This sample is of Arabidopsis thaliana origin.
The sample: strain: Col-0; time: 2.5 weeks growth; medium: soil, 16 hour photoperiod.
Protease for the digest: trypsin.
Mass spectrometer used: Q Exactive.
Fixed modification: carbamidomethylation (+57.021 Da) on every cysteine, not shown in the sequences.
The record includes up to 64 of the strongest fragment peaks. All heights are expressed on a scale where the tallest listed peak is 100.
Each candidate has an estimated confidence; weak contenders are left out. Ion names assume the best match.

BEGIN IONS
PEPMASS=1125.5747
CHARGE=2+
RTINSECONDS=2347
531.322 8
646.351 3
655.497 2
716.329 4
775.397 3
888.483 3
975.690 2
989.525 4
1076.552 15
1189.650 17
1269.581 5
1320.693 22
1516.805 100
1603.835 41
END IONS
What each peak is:
* 531.322 = y_5
* 646.351 = y_6
* 775.397 = y_7
* 888.483 = y_8
* 989.525 = y_9
* 1076.552 = y_10
* 1189.650 = y_11
* 1320.693 = y_12
* 1516.805 = y_14
* 1603.835 = y_15
* 716.329 = b_7-H2O
Best match: LLM[Oxidation]DGTSPVMLSTLEDGTVVR, 0.99
Chemical formula: C95H164N24O34S2; Intensity explained: 96%; Precursor neutral mass: 2249.135 Da; Residues the ladder does not order: L1-T6, P8-V9, G17-R21